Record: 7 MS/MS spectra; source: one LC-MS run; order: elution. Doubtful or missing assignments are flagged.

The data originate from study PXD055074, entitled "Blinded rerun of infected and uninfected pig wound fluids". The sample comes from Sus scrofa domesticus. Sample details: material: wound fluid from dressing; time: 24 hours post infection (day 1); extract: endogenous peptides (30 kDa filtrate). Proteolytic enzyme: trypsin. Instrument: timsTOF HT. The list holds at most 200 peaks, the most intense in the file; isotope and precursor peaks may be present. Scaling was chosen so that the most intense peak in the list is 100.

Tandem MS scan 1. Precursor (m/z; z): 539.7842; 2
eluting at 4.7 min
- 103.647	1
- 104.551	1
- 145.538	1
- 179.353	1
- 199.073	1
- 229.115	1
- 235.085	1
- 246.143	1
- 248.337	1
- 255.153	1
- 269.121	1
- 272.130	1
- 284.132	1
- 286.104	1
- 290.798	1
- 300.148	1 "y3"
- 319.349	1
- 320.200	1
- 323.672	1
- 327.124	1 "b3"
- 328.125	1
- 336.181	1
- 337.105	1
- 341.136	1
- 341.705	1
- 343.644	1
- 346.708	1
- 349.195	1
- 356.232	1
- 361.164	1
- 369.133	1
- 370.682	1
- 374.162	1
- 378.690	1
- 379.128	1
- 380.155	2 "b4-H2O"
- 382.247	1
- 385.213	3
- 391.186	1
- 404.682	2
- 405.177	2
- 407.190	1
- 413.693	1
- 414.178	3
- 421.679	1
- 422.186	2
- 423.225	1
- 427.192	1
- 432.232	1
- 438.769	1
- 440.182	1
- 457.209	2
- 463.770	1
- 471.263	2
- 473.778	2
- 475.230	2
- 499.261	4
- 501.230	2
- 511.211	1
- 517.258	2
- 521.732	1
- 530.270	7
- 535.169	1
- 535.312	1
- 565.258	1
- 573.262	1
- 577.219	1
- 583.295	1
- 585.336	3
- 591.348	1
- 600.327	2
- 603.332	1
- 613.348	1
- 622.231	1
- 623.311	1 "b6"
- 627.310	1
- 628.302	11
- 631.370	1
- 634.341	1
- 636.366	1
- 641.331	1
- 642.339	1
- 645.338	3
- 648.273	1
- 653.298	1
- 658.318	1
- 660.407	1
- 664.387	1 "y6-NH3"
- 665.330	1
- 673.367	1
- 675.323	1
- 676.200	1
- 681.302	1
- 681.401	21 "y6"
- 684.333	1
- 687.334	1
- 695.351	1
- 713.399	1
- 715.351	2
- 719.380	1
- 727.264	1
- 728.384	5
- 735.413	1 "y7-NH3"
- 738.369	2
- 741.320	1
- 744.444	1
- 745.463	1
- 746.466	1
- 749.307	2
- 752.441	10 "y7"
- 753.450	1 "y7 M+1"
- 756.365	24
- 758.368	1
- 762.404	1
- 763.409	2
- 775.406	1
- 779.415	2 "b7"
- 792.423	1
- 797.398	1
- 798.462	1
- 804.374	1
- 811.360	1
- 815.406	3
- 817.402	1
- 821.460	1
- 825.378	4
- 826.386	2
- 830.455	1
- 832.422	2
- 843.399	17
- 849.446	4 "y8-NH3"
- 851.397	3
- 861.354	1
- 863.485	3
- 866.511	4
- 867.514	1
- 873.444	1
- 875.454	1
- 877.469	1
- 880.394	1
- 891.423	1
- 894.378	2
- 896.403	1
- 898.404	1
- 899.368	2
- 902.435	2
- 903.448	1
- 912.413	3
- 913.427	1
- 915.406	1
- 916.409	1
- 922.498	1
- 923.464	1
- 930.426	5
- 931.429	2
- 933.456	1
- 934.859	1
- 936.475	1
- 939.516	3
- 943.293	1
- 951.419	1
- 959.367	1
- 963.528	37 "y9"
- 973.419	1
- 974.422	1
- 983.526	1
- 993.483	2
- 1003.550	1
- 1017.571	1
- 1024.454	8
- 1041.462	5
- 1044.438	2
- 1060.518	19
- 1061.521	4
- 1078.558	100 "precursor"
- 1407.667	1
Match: DPNAPKRPPS
Certainty: 0.98
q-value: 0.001; Termini: one end was not made by the enzyme

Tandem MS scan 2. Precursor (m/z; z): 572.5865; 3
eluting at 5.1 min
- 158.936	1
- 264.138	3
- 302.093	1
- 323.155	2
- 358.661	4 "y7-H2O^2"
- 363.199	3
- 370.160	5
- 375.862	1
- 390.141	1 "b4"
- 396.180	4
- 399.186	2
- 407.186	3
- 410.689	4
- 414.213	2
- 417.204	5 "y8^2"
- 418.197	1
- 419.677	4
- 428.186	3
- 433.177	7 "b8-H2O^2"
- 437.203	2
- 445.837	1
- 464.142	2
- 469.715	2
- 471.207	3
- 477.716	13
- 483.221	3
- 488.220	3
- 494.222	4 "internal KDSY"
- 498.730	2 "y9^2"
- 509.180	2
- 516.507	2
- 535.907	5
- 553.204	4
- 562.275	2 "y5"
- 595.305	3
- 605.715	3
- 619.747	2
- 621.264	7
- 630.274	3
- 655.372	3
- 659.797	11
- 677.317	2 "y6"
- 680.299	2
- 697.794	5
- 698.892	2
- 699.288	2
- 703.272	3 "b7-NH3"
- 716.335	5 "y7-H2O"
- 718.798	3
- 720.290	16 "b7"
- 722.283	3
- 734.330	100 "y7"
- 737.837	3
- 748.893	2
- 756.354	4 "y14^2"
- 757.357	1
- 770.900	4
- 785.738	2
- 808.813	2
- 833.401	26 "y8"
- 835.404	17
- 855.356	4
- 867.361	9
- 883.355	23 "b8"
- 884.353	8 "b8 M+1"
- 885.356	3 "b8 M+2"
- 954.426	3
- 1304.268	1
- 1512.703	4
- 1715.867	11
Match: GM[Oxidation]GQKDSYVGDEAQSK
Certainty: 0.90
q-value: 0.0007; Termini: one end was not made by the enzyme

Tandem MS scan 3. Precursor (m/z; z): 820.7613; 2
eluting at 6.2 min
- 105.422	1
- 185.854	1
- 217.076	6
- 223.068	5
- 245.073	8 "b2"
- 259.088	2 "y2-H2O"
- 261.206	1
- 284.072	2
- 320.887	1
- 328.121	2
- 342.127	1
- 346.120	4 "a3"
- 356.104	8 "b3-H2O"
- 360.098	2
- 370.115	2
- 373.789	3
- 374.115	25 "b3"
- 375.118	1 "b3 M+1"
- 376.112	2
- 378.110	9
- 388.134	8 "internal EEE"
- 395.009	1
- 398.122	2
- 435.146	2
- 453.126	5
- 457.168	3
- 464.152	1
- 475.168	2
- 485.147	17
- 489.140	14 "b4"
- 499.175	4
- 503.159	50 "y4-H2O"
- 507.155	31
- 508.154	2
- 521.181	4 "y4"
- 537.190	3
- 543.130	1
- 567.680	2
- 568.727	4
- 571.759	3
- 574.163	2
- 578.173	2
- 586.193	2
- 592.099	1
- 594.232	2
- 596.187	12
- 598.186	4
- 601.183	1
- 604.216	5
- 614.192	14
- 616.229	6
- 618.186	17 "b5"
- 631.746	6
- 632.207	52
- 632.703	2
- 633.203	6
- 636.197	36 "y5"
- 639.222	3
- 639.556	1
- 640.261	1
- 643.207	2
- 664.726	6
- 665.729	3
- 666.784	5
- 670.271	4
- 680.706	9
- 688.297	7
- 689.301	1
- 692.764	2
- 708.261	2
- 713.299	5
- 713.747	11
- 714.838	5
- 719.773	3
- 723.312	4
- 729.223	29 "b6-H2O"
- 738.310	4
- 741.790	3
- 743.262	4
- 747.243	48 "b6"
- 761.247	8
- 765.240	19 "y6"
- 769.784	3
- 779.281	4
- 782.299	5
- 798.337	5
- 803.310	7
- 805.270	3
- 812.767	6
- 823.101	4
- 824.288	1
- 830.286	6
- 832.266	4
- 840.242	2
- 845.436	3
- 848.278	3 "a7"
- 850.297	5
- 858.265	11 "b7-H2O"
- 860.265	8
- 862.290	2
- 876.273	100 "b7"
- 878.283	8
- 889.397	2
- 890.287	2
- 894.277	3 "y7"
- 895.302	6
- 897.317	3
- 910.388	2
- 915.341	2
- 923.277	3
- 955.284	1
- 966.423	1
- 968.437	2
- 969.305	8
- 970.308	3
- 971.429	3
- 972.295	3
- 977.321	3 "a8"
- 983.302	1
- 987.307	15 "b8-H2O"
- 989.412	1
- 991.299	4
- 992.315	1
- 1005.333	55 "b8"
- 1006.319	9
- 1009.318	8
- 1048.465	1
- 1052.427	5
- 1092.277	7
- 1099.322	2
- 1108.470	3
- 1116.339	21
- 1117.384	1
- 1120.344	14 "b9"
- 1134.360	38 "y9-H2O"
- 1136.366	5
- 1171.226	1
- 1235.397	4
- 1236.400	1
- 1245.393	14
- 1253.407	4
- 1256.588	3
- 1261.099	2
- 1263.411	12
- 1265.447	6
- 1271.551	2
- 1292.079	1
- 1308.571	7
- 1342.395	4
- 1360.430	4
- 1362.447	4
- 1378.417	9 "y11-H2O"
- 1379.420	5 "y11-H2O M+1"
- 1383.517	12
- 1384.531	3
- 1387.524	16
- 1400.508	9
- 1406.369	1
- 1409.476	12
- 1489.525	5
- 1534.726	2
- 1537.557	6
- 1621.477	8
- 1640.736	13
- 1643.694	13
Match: EDEDEEEEDEDEE
Certainty: 0.99
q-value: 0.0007; Termini: one end was not made by the enzyme

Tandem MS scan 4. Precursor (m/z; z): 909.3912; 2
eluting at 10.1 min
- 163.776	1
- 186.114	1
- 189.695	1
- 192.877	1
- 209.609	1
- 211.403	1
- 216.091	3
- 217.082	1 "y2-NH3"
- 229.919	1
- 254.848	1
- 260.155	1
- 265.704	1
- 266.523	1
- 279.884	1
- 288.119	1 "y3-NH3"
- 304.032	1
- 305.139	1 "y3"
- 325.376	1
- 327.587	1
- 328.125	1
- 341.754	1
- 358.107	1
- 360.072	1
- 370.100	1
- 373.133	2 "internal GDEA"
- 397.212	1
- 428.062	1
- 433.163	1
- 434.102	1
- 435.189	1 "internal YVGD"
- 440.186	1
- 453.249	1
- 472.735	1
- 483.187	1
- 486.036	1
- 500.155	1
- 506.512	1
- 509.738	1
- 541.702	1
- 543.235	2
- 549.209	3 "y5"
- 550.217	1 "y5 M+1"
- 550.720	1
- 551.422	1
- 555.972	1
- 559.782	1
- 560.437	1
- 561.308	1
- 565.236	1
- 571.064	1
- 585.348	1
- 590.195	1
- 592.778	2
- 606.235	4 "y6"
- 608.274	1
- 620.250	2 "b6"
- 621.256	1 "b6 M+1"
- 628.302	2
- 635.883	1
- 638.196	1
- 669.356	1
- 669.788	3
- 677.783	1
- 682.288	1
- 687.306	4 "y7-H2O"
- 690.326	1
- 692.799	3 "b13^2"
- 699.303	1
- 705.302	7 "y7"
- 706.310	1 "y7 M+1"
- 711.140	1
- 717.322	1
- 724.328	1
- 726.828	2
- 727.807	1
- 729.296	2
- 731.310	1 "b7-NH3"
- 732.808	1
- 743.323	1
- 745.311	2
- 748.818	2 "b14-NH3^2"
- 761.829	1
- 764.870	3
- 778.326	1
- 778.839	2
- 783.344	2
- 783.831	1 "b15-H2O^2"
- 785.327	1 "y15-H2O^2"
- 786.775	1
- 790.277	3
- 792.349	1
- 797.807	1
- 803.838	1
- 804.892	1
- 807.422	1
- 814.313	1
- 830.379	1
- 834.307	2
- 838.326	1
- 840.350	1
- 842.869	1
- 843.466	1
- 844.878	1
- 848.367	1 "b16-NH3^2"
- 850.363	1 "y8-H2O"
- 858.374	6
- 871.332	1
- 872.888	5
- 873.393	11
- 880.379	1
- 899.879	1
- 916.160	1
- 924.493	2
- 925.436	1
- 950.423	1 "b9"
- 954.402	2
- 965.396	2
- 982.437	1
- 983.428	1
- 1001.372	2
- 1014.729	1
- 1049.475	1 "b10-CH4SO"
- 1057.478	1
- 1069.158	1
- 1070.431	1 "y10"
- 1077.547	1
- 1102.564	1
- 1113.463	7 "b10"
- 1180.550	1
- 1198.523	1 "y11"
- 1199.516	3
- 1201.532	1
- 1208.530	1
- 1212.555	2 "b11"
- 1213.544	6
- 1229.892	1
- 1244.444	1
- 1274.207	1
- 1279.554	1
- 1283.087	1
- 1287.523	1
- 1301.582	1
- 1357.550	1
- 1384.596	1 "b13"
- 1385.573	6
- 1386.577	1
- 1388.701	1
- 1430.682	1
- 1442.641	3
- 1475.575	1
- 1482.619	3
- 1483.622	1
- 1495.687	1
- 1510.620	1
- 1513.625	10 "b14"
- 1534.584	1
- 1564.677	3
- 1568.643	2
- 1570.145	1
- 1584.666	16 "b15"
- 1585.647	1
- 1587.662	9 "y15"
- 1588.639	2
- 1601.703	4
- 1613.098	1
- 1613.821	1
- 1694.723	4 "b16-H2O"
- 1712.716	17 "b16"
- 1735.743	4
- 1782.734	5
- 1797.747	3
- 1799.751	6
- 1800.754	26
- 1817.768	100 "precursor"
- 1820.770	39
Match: MVGM[Oxidation]GQKDSYVGDEAQS
Certainty: 0.95
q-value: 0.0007; Termini: one end was not made by the enzyme

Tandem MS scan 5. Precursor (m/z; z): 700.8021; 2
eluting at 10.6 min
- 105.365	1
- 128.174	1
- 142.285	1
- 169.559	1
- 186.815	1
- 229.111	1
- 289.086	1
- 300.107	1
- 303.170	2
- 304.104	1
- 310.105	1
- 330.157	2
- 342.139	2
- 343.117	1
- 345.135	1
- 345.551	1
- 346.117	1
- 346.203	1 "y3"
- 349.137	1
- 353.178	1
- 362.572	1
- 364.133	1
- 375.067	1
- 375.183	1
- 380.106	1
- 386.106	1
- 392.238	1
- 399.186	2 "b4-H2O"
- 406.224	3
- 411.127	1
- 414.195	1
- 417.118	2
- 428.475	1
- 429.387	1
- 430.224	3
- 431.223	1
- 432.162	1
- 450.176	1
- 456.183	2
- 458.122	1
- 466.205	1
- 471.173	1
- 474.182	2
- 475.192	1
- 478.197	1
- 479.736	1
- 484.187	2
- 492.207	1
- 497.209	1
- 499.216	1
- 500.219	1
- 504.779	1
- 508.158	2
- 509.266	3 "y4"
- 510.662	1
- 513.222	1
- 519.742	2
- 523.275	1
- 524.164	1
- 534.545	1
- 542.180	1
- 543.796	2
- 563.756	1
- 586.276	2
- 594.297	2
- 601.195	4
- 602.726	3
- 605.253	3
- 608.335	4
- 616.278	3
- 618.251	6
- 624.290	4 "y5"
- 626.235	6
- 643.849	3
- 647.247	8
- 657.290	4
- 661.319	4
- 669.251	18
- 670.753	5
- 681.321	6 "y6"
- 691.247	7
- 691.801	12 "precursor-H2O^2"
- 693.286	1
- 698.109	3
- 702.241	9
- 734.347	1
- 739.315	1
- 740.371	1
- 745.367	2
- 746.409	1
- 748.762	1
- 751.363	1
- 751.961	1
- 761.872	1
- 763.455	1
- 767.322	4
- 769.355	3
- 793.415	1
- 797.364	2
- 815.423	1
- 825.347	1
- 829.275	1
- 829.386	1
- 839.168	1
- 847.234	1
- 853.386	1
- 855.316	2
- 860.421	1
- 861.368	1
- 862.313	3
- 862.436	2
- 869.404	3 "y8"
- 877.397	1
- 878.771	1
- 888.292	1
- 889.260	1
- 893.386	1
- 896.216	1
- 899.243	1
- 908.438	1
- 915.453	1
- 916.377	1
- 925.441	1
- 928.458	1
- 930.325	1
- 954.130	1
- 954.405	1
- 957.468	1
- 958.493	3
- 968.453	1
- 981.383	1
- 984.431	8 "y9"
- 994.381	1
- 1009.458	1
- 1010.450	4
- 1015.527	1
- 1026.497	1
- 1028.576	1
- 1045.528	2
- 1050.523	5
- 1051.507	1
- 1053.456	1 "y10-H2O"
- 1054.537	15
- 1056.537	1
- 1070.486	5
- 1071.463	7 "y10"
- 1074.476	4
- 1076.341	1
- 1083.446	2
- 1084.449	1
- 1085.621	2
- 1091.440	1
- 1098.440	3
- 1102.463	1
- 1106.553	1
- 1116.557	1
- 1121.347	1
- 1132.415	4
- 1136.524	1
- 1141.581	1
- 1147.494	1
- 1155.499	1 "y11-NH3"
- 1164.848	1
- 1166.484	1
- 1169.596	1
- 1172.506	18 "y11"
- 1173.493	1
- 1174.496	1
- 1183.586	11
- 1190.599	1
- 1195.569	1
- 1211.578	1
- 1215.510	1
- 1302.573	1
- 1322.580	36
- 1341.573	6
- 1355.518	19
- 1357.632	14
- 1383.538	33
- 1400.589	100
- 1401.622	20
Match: DITSDTSGDYQKA
Certainty: 0.90
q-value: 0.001; Termini: one end was not made by the enzyme

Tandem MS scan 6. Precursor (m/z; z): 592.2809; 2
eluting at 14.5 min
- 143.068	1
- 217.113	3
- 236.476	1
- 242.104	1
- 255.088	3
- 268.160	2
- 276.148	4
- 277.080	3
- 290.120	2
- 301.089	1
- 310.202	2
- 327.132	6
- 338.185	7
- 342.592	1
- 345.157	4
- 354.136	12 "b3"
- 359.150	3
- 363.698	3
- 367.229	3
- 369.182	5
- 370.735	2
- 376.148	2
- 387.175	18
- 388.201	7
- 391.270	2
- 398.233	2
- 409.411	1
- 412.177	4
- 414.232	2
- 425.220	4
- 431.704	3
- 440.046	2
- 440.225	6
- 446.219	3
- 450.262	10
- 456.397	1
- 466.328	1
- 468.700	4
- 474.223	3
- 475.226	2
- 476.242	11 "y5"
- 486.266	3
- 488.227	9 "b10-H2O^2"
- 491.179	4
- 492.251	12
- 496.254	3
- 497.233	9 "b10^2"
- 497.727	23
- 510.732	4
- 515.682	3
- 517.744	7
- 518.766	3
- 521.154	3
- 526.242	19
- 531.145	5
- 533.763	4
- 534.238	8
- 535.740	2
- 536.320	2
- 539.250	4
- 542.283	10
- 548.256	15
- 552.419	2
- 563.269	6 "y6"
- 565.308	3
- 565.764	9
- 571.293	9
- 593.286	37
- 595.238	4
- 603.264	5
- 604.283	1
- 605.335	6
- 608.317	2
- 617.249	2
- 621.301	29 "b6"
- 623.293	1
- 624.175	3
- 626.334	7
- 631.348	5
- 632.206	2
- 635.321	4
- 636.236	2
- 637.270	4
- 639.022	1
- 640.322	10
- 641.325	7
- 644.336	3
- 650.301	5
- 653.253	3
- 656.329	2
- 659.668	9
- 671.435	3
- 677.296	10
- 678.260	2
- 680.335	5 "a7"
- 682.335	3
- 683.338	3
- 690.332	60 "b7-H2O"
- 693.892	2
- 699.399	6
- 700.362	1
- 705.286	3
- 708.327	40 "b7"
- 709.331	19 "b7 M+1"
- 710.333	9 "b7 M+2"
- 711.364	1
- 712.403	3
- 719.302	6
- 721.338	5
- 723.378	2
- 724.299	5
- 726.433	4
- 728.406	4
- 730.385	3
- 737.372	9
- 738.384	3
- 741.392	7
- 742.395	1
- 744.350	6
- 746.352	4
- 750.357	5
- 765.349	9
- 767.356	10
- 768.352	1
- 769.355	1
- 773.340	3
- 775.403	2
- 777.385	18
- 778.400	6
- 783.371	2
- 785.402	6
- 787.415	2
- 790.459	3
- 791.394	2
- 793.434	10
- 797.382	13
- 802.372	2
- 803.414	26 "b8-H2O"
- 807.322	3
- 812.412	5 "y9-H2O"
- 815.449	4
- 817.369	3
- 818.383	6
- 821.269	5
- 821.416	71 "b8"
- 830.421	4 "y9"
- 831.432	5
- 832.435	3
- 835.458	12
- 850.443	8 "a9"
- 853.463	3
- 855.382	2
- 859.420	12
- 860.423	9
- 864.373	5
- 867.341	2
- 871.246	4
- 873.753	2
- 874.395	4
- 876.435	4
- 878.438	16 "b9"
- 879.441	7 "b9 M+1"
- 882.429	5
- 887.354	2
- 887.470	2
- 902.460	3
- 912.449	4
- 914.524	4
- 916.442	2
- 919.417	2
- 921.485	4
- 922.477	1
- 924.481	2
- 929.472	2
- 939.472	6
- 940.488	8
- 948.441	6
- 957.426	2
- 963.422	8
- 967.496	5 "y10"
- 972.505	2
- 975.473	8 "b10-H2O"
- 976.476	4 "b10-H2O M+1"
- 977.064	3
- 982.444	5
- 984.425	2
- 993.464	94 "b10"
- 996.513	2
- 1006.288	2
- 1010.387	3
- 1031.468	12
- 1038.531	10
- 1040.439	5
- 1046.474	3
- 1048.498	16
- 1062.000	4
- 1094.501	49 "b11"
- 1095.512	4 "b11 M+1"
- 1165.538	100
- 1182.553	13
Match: SEHPGLSIGDTA
Certainty: 0.99
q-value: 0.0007; Termini: one end was not made by the enzyme

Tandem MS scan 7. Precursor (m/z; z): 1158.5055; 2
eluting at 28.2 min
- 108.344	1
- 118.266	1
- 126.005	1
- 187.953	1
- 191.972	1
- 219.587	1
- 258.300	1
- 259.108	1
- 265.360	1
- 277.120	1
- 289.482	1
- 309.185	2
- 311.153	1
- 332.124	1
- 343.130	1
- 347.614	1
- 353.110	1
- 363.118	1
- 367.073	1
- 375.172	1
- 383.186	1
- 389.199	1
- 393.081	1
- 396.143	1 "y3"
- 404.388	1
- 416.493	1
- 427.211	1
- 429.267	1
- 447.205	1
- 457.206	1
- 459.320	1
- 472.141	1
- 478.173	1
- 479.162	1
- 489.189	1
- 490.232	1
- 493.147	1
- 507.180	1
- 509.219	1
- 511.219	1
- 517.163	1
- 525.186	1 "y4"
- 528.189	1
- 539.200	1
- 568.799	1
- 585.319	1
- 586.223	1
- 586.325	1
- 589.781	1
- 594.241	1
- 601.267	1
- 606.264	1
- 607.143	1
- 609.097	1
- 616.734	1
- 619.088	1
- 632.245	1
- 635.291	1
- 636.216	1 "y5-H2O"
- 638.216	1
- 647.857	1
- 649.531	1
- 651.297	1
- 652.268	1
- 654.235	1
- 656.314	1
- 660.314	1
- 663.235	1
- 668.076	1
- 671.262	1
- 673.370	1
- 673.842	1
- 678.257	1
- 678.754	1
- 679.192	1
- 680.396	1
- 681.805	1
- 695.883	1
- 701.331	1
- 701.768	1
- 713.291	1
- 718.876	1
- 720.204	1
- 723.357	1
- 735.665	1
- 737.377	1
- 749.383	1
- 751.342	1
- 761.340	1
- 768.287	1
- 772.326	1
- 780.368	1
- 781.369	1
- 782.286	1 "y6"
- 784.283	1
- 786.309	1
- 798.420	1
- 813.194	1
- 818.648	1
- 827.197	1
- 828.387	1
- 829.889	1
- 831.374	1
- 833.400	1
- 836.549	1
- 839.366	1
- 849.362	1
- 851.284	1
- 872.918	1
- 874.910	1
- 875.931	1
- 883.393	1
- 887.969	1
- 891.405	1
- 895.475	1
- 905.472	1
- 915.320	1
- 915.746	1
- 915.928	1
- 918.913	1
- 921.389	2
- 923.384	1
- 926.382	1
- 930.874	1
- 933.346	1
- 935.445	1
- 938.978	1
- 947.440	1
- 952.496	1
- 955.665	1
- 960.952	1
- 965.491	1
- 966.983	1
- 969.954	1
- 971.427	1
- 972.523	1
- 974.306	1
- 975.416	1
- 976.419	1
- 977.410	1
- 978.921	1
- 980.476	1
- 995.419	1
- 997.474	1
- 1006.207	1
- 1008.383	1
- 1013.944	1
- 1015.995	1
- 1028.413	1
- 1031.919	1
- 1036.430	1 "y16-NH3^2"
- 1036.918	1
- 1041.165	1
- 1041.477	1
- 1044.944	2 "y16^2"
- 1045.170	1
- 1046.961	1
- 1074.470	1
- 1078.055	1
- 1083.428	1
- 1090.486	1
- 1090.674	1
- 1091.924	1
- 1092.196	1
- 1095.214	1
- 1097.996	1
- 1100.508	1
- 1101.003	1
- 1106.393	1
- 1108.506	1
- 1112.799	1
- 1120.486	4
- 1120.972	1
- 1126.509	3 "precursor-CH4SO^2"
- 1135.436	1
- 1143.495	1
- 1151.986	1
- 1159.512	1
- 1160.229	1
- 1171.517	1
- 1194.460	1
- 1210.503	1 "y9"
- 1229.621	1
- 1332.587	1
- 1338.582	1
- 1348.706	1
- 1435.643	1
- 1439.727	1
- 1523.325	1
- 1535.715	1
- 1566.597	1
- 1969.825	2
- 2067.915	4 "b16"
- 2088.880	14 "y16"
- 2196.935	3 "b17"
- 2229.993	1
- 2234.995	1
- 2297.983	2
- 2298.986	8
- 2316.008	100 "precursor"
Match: VQPYLDDFQNKWQEEM[Oxidation]ET
Certainty: 0.60